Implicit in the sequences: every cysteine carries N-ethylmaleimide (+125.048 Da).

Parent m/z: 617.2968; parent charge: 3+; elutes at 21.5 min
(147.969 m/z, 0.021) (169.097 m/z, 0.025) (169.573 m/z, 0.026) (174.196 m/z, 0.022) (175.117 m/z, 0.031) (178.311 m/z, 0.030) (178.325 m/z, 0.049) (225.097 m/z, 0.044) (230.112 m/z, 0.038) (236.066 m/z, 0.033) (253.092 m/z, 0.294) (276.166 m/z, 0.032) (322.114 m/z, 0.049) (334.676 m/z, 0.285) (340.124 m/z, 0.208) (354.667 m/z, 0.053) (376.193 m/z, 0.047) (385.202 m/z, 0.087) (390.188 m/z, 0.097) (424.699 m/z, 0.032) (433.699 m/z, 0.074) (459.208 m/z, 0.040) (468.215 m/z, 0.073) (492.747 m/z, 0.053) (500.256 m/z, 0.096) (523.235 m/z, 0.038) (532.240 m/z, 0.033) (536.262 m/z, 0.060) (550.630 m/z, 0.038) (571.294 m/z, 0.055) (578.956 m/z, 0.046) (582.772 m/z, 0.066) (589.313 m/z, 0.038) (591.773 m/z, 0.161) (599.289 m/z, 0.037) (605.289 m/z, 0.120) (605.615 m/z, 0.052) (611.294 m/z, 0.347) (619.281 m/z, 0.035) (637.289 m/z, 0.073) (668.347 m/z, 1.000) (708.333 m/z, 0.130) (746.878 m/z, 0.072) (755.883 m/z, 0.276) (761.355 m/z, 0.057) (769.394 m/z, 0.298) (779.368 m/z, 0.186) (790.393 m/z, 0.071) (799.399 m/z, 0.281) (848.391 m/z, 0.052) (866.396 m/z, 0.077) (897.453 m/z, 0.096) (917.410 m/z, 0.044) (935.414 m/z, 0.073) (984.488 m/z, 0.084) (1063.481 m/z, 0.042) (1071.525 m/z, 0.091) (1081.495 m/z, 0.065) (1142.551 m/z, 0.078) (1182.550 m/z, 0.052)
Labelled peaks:
175.117 y1 +R
276.166 y2 +T
500.256 y4 +SH
571.294 y5 +A
668.347 y6 +P
334.676 y6^2
769.394 y7 +T
385.202 y7^2
897.453 y8 +Q
984.488 y9 +S
492.747 y9^2
1071.525 y10 +S
536.262 y10^2
1142.551 y11 +A
755.883 y15^2
799.399 y16^2 +S
578.956 y17^3 +H
253.092 b2 +DH
340.124 b3 +S
637.289 b6 +PSL
708.333 b7 +A
354.667 b7^2
779.368 b8 +A
390.188 b8^2
866.396 b9 +S
433.699 b9^2
1081.495 b11 +SQ
1182.550 b12 +T
591.773 b12^2
376.193 y7-H2O^2
746.878 y15-H2O^2
790.393 y16-H2O^2
322.114 b3-H2O
619.281 b6-H2O
761.355 b8-H2O
848.391 b9-H2O
424.699 b9-H2O^2
935.414 b10-H2O
468.215 b10-H2O^2
1063.481 b11-H2O
532.240 b11-H2O^2
582.772 b12-H2O^2
225.097 a2
611.294 p-H2O^3
169.097 int(PA)
230.112 int(QT)
Top candidate: DHSPSLAASSQTPASHTR (secure)
Mods: none
Molecular formula: C75H120N26O29
Calculated monoisotopic mass: 1848.8715 Da
Mass error: -1.6 ppm
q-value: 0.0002
Protein match: BHLH domain-containing protein (FGENESH: predicted gene_13.19, A0A0K3CMY2)
Precursor neutral mass: 1848.869 Da

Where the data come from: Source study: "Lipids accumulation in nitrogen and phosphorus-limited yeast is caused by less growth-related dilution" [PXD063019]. The study covers Yarrowia lipolytica and Rhodotorula toruloides. Sample details: strain: IFO0880; material: cells; method: label-free data-dependent acquisition, Orbitrap Fusion Lumos. Protein cleavage by trypsin. MS/MS fragmentation: HCD.